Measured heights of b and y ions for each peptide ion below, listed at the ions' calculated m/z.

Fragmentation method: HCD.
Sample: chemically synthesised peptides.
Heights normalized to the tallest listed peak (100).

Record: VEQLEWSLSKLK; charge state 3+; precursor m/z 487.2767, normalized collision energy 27
147.113 11 y1
229.118 69 b2
260.197 10 y2
294.708 6 y5 2+
338.224 11 y6 2+
357.177 23 b3
388.292 7 y3
431.263 21 y7 2+
470.261 8 b4
475.324 39 y4
495.785 11 y8 2+
552.327 35 y9 2+
588.408 32 y5
599.304 14 b5
616.356 92 y10 2+
675.440 59 y6
680.877 100 y11 2+
785.383 3 b6
861.519 32 y7
872.415 1 b7
990.562 21 y8
1103.646 8 y9

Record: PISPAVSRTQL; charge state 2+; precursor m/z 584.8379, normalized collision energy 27
132.102 1 y1
211.144 39 b2
298.176 51 b3
436.253 20 y8 2+
466.266 2 b5
479.769 32 y9 2+
517.309 2 y4
519.291 5 b10 2+
565.334 3 b6
604.341 14 y5
703.410 8 y6
774.447 9 y7
871.500 83 y8
958.532 100 y9
1071.616 8 y10

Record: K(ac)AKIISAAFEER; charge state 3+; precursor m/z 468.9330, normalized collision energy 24
175.119 7 y1
290.640 21 y4 2+
298.710 3 b5 2+
304.162 15 y2
326.158 10 y5 2+
342.226 17 b6 2+
361.677 2 y6 2+
370.245 3 b3
377.745 2 b7 2+
433.204 40 y3
483.329 63 b4
580.273 100 y4
596.413 26 b5
651.310 61 y5
683.445 21 b6
722.347 30 y6
754.482 41 b7
809.379 47 y7
825.519 21 b8

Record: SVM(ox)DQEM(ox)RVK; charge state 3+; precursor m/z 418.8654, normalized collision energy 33
147.113 40 y1
187.108 60 b2
246.181 13 y2
275.163 7 y4 2+
402.282 33 y3
403.713 47 y6 2+
461.227 60 y7 2+
534.744 100 y8 2+
549.318 33 y4
584.278 7 y9 2+
678.360 40 y5
806.419 27 y6
921.446 20 y7

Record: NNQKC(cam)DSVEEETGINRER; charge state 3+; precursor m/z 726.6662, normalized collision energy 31
175.119 4 y1
423.233 4 y7 2+
485.247 11 b4
487.754 5 y8 2+
552.276 3 y9 2+
616.797 7 y10 2+
666.331 6 y11 2+
709.847 25 y12 2+
767.361 28 y13 2+
847.376 100 y14 2+
911.423 4 y15 2+
1032.474 4 y17 2+

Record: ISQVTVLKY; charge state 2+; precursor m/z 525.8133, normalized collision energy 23
182.081 83 y1
201.123 62 b2
310.176 50 y2
329.182 25 b3
423.260 24 y3
425.755 43 y7 2+
428.250 28 b4
435.276 24 b8 2+
469.271 14 y8 2+
522.329 18 y4
529.298 11 b5
623.376 83 y5
628.366 29 b6
722.445 63 y6
741.451 40 b7
850.503 82 y7
869.545 24 b8
937.535 100 y8

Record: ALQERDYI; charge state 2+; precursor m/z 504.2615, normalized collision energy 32
132.102 3 y1
185.128 36 b2
283.650 8 y4 2+
313.187 11 b3
412.201 6 y6 2+
442.230 6 b4
468.743 3 y7 2+
566.293 59 y4
695.336 93 y5
823.394 100 y6
936.479 3 y7

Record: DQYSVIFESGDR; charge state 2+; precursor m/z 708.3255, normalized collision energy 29
175.119 13 y1
244.093 95 b2
347.167 6 y3
407.156 18 b3
434.199 23 y4
494.188 6 b4
563.242 18 y5
593.257 3 b5
706.341 2 b6
710.310 67 y6
823.394 100 y7
922.463 37 y8
1009.495 72 y9
1172.558 66 y10

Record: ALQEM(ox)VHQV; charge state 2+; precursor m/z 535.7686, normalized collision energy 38
118.086 4 y1
185.128 37 b2
246.145 18 y2
313.187 6 b3
315.157 3 y5 2+
383.204 100 y3
442.230 3 b4
482.272 18 y4
629.308 19 y5
758.350 32 y6
886.409 16 y7

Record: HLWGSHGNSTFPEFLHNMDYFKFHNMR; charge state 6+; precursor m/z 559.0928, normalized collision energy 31
175.119 20 y1
251.150 72 b2
279.134 12 y4 2+
306.159 3 y2
352.668 14 y5 2+
359.675 12 b6 2+
388.185 18 b7 2+
416.716 15 y6 2+
420.202 27 y3
445.207 84 b8 2+
488.723 54 b9 2+
490.250 4 y7 2+
494.251 4 b4
533.244 11 b14 3+
539.247 31 b10 2+
547.247 26 y12 3+
557.261 45 y4
571.782 35 y8 2+
581.283 8 b5
584.941 4 y13 3+
612.781 9 b11 2+
629.295 22 y9 2+
633.964 23 y14 3+
676.978 23 y15 3+
694.816 12 y10 2+
698.320 4 b18 3+
704.330 78 y5
709.329 100 y16 3+
718.342 11 b6
751.837 31 y11 2+
820.366 42 y12 2+
832.425 30 y6
876.909 11 y13 2+
950.443 20 y14 2+
979.493 14 y7
1014.964 9 y15 2+
1015.461 15 b25 3+
1142.556 4 y8
1257.583 5 y9

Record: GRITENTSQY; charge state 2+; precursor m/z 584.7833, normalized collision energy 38
182.081 70 y1
214.130 19 b2
279.156 2 b5 2+
310.140 13 y2
327.214 10 b3
336.177 3 b6 2+
386.701 13 b7 2+
397.172 2 y3
428.262 28 b4
430.217 1 b8 2+
557.304 82 b5
671.347 100 b6
772.395 45 b7
859.427 47 b8
987.485 26 b9